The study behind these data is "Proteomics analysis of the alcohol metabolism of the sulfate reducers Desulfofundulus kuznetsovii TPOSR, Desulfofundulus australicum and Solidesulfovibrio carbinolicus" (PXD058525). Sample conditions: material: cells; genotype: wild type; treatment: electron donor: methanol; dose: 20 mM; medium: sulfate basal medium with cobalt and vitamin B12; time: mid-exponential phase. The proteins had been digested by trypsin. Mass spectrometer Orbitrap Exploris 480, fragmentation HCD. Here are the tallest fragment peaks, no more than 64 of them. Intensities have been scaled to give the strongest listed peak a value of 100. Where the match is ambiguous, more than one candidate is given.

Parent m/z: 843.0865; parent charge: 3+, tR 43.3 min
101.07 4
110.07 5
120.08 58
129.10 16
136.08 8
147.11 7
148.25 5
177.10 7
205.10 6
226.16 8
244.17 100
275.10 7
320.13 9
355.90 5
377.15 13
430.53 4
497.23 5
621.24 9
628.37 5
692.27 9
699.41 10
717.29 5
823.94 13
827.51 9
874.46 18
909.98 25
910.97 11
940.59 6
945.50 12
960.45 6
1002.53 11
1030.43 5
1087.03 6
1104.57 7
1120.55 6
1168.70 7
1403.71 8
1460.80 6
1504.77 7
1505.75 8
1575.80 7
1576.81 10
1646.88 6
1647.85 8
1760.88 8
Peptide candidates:
#1 DGFGFNAATGEYEDLIKAGVIDPK - almost certain
Modifications: none
Chemical formula: C114H171N27O38
Mass error: +3.9 ppm
Bond coverage: 15 of 23
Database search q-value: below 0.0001
Protein match: Chaperonin GroEL (groL, A0A4V0YRB5)
Residues: 474-497
Marked peaks: immonium F (120.08); y1-H2O (129.10); immonium Y (136.08); y1 (147.11); internal GF-CO (177.10); internal GF (205.10); y2-H2O (226.16); y2 (244.17); b3 (320.13); b4 (377.15); b6-NH3 (621.24); y6 (628.37); b7-NH3 (692.27); y7 (699.41); y15++ (823.94); y8 (827.51); y16++ (874.46); y17++ (909.98); y9 (940.59); y18++ (945.50); y19++ (1002.53); y21++ (1104.57); y11 (1168.70); y13 (1460.80); y15 (1646.88)